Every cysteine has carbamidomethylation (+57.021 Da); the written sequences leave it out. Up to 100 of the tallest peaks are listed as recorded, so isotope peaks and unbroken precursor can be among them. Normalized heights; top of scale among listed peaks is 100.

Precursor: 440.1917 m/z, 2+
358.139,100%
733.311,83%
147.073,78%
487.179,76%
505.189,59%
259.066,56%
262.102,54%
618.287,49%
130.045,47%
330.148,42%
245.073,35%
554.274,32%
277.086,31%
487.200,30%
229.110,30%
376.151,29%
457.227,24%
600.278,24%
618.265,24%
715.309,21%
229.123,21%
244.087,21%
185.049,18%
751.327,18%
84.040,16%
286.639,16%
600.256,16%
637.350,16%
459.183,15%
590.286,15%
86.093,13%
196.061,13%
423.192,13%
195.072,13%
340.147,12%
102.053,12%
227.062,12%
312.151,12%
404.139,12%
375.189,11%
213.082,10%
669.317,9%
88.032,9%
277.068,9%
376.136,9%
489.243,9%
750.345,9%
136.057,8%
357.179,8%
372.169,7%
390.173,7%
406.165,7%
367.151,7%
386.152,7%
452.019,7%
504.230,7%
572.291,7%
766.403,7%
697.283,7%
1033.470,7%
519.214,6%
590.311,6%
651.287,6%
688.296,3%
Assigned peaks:
y2-NH3	245.073
y2	262.102
b2	277.086
y3-H2O	357.179
b3-H2O	358.139
y3	375.189
b3	376.151
internal VELD	457.227
b4-H2O	487.179
y4-NH3	487.200
y4	504.230
b4	505.189
a5	590.286
b5-H2O	600.278
b5	618.287
b6-H2O	715.309
b6	733.311
y6	750.345
Rank 1: EM[Oxidation]VELDQ (99%)
Molecular formula: C35H58N8O16S
Monoisotopic mass: 878.3691 Da
Intensity explained: 48%
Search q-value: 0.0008
Protein's organism: Escherichia coli
Measured neutral mass: 878.369 Da

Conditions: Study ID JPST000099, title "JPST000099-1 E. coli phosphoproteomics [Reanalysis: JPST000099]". Sample from Escherichia coli. Recorded for this sample: extract: phosphopeptide enrichment. Cleavage enzyme: trypsin. Instrument of acquisition: TripleTOF 5600.